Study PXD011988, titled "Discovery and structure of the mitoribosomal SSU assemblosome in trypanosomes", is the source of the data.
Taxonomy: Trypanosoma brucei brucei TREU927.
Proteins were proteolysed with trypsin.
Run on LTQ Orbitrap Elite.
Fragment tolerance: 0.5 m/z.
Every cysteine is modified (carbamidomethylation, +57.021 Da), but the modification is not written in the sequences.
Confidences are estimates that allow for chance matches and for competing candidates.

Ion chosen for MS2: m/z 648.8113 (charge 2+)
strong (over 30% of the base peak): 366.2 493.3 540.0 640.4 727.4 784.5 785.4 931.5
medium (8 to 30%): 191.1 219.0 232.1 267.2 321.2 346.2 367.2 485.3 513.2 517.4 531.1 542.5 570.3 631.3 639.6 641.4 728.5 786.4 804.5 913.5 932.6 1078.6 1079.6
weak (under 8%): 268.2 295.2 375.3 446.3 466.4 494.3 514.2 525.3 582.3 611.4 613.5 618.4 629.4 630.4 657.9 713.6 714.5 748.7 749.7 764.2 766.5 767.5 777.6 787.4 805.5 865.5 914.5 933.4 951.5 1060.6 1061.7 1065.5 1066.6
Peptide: AFFFGSFFNGR, 99%
Modifications: none; Elemental formula: C65H81N15O14; Precursor error: -0.5 ppm; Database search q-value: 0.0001; Protein's organism: Trypanosoma brucei; Order not shown by the fragments: G10-R11
Peak labels: 784.5 y7 | 540.0 y9++ | 931.5 y8 | 366.2 b3 | 640.4 y5 | 493.3 y4 | 727.4 y6 | 785.4 y7 iso1 | 932.6 y8 iso1 | 1078.6 y9 | 346.2 y3 | 485.3 a4 | 219.0 b2 | 513.2 b4 | 570.3 b5 | 1079.6 y9 iso1 | 804.5 b7 | 232.1 y2 | 367.2 b3 iso1 | 728.5 y6 iso1 | 641.4 y5 iso1 | 913.5 y8-H2O | 191.1 a2 | 494.3 y4 iso1 | 951.5 b8 | 1065.5 b9 | 466.4 y8++ | 629.4 a6 | 766.5 y7-H2O | 805.5 b7 iso1 | 1060.6 y9-H2O | 514.2 b4 iso1 | 1066.6 b9 iso1 | 613.5 y10++